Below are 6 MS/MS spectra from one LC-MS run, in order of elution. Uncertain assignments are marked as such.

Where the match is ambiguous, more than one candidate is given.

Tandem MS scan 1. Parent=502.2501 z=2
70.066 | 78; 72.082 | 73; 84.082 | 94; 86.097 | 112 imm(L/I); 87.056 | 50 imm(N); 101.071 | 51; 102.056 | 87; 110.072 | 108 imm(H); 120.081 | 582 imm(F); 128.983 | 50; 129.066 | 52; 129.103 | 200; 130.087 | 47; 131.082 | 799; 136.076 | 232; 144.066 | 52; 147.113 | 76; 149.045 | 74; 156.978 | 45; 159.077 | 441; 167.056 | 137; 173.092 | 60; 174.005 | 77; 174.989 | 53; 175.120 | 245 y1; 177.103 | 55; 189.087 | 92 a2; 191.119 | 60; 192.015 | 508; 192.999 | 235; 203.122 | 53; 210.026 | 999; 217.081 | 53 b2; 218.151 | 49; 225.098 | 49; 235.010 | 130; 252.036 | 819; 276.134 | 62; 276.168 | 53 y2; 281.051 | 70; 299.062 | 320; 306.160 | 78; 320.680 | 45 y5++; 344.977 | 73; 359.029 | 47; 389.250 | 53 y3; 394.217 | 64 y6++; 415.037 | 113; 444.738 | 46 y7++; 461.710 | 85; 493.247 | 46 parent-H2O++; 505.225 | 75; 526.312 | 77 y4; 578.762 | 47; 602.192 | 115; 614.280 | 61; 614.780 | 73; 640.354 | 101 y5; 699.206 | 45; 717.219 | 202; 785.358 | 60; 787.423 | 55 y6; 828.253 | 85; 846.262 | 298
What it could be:
1) DTFNHLTR 95%
Intensity explained: 19% | Cleavages seen: 7 of 7 | Residues whose order the peaks leave open: none

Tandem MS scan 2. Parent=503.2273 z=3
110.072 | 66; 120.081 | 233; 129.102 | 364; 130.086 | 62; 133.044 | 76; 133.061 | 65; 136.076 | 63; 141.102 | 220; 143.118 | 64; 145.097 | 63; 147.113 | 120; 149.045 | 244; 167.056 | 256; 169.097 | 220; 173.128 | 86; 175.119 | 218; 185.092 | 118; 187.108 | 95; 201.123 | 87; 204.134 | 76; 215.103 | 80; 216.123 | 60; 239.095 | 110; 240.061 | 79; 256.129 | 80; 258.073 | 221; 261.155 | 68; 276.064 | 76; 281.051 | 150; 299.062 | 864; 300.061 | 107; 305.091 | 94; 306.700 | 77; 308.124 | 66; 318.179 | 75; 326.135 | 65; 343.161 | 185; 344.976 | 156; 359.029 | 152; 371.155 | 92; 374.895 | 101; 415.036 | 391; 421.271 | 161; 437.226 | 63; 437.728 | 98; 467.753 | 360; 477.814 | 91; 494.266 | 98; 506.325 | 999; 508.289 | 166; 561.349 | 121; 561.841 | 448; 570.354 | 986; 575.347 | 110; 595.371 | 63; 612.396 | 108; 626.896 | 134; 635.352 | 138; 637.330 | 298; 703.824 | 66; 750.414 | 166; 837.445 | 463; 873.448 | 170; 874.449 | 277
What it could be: no confident match

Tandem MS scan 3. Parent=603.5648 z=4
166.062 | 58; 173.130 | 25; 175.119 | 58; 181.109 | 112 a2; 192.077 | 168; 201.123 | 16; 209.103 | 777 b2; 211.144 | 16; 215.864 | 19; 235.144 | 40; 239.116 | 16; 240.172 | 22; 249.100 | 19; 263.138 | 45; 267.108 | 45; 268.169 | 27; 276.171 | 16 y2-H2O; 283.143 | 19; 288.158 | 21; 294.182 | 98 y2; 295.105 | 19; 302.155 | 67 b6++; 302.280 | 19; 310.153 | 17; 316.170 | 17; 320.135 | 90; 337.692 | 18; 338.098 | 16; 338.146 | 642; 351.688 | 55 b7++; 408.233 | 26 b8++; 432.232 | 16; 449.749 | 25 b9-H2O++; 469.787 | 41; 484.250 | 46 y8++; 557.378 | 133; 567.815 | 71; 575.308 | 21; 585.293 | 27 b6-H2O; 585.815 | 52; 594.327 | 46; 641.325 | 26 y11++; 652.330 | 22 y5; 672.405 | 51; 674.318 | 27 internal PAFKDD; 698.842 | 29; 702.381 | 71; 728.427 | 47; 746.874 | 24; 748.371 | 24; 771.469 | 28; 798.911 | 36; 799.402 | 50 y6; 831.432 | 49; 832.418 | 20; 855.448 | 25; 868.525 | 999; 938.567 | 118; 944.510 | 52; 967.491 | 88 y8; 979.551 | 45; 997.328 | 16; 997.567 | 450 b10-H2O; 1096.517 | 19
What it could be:
1) AHGVTHVLTVNGKEPAFKDDFK with an M+1 precursor 90%
Intensity explained: 35% | Cleavages seen: 9 of 21 | Residues whose order the peaks leave open: A1-H2, G3-H6, T9-N11, G12-E14, P15-A16, K18-D20, F21-K22

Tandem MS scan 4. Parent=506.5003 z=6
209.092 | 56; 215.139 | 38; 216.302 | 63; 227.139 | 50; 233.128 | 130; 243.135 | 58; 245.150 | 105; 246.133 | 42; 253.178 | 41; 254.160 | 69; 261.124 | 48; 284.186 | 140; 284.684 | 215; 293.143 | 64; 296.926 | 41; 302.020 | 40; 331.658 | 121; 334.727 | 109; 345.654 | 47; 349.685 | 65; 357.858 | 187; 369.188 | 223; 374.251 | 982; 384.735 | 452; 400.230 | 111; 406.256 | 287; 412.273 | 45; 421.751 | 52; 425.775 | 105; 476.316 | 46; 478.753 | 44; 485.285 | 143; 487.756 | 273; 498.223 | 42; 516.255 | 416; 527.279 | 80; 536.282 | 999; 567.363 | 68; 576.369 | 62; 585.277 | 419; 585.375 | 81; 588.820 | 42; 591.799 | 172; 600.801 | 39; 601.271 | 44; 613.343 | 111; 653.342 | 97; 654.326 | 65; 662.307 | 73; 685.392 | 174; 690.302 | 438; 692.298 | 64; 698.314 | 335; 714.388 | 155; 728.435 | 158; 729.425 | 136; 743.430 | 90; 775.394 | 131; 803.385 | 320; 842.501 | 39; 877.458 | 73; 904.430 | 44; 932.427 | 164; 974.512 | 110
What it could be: unknown

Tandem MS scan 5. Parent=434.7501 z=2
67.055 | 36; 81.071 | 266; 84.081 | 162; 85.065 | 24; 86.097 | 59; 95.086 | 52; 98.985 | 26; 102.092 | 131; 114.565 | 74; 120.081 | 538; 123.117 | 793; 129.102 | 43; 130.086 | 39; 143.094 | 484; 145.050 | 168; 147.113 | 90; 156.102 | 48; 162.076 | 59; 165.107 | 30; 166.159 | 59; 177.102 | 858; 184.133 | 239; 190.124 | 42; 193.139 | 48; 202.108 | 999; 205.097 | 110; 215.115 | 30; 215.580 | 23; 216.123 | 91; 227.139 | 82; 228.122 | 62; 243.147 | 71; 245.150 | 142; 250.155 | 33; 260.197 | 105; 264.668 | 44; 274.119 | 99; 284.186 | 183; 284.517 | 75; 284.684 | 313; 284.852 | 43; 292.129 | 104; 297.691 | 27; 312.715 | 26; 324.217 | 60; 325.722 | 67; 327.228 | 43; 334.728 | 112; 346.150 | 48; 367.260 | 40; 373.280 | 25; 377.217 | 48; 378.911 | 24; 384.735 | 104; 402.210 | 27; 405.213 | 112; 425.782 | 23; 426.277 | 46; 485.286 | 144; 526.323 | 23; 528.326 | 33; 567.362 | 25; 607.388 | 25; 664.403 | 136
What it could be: unassigned

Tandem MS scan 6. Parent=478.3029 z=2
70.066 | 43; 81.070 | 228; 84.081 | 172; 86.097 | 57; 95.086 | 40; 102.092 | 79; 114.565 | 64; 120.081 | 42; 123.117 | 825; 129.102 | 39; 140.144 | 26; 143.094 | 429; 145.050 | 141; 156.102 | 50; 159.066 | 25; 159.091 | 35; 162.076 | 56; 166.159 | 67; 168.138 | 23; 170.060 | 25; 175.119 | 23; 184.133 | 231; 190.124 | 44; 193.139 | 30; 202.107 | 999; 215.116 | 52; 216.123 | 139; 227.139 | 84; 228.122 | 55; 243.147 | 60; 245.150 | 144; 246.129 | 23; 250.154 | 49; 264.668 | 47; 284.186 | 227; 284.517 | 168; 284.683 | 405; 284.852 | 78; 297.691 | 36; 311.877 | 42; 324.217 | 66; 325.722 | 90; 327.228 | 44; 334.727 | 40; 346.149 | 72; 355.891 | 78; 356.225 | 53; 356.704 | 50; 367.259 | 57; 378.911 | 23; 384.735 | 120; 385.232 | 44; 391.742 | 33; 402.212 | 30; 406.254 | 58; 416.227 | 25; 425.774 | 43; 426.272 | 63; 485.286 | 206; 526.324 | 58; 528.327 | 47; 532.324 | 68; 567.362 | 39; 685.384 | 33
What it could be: no peptide assigned

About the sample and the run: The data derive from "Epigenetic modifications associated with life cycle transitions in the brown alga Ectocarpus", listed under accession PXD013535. Sample: Ectocarpus siliculosus. Enzyme: trypsin. Setup: Q Exactive HF-X, HCD.